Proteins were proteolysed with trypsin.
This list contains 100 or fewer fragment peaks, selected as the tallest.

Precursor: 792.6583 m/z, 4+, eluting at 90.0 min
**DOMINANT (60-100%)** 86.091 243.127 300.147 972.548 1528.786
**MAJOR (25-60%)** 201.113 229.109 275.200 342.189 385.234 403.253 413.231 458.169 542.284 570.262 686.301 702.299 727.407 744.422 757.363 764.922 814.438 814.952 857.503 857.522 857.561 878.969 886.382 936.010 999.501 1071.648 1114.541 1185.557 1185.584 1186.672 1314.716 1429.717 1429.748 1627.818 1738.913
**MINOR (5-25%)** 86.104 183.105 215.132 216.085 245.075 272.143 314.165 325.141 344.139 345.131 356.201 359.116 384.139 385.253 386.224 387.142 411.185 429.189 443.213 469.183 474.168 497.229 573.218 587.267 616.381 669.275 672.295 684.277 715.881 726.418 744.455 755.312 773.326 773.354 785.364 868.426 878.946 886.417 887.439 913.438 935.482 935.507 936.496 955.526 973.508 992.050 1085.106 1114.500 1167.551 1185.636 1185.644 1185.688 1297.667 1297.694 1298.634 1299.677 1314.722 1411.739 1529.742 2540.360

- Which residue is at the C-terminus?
  K, that is, lysine.

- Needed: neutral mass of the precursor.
  Take the m/z, subtract 1.00728, multiply what remains by 4, and you get 3166.604 Da.

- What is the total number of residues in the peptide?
  Residues: 28.

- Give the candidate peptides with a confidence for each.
  ADILSQEEIDALLEVVDENVDIQNVQKK
Probability correct: 99%

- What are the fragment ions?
  616.38	y5+
744.42	y6+
857.52	y7+
972.55	y8+
1185.64	y10+
1314.72	y11+
1429.72	y12+
1528.79	y13+
814.44	y14++
878.95	y15++
935.51	y16++
992.05	y17++
413.23	b4+
757.36	b7+
886.42	b8+
999.50	b9+
1114.54	b10+
1185.56	b11+
1298.63	b12+
1411.74	b13+
1738.91	b16+
385.25	y3-H2O+
727.41	y6-NH3+
955.53	y8-NH3+
1297.67	y11-NH3+
1167.55	b11-H2O+
443.21	EVVD internal